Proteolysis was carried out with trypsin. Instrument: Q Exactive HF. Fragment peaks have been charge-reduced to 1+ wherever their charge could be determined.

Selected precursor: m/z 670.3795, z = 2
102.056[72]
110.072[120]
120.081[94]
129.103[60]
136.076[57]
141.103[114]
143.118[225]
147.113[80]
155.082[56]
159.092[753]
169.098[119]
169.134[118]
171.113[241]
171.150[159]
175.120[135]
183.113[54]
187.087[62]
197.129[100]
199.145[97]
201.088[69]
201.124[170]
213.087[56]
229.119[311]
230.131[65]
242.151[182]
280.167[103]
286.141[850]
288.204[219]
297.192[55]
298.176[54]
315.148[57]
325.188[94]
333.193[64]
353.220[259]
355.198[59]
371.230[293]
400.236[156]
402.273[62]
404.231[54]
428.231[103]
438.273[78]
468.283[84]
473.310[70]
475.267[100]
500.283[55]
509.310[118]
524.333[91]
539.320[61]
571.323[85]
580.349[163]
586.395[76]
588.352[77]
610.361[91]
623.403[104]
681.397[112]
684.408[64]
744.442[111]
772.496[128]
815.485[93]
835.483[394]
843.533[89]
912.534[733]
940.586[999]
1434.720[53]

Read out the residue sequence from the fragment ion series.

For precursor m/z 670.3795 and charge 2+: neutral mass 1338.744 Da.

Beginning at water plus a proton (19.018), read the y ions from the C-terminus:
y1 147.113: +128.095 = K
y2 333.193: +186.080 = W
y3 404.231: +71.038 = A
y4 475.267: +71.036 = A
y5 588.352: +113.085 = L/I
y ion 744.442: +156.090 = a mass that would fit R, or G + V
y ion 815.485: +71.043 = A
y ion 912.534: +97.049 = P
MH+ minus the last y ion: 427.22 = a gap of unknown composition

The b ladder begins at 1.007 (a proton) and is read from the N-terminus:
b2 171.113: +170.106 = a mass that would fit A + V, or G + L/I
b3 242.151: +71.038 = A
b4 428.231: +186.080 = W

What the steps support is {170.106}AWPA{156.090}LAAWK; they leave the rest open. I and L are not distinguished.

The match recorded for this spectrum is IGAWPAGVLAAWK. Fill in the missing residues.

The gap of 170.106 is IG, calculated 170.106.
The gap of 156.090 is GV, calculated 156.090.
Peptide mass: 1338.745 Da (calculated).

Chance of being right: 0.99
Fragment ions: 129.103 y1-18; 143.118 a2; 147.113 y1; 159.092 imm W; 171.113 b2; 242.151 b3; 315.148 internal GAW; 325.188 internal PAGV; 333.193 y2; 400.236 a4; 404.231 y3; 428.231 b4; 438.273 internal PAGVL; 475.267 y4; 509.310 internal PAGVLA; 571.323 y5-17; 588.352 y5; 744.442 y7; 815.485 y8; 912.534 y9